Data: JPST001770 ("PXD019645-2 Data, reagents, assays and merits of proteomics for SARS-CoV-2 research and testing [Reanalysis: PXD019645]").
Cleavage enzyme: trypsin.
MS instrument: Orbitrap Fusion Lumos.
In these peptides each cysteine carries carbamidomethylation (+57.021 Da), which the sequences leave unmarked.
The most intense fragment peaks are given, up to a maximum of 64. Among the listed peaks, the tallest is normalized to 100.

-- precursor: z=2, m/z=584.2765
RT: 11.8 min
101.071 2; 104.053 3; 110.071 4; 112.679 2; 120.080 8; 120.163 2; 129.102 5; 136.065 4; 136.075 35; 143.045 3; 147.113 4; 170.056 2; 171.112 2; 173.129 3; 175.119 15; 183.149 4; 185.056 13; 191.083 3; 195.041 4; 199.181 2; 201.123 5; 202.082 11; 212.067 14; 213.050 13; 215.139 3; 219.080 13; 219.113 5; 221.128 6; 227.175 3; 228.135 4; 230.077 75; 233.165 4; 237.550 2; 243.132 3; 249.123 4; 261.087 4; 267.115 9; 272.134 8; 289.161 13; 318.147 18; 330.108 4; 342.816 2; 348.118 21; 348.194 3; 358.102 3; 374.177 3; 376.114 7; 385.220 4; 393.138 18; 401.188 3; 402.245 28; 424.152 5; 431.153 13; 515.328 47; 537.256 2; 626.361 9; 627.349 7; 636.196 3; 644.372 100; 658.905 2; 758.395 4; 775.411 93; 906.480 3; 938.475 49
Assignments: 175.119 is y1 +R, 289.161 is y2 +N, 402.245 is y3 +L, 515.328 is y4 +I, 644.372 is y5 +E, 775.411 is y6 +M, 938.475 is y7 +Y, 230.077 is b2 +DN, 393.138 is b3 +Y, 272.134 is y2-NH3, 385.220 is y3-NH3, 626.361 is y5-H2O, 627.349 is y5-NH3, 212.067 is b2-H2O, 213.050 is b2-NH3, 376.114 is b3-NH3, 636.196 is b5-NH3, 202.082 is a2, 199.181 is IL-CO internal, 215.139 is EI-CO internal, 227.175 is IL internal, 228.135 is LN internal, 243.132 is EI internal, 424.152 is YME internal, 104.053 is Imm-M, 136.075 is Imm-Y
First choice: DNYMEILNR (0.60) or DNYMELLNR (0.40)
I/L variants: identical fragment masses.
Observed mass: 1166.538 Da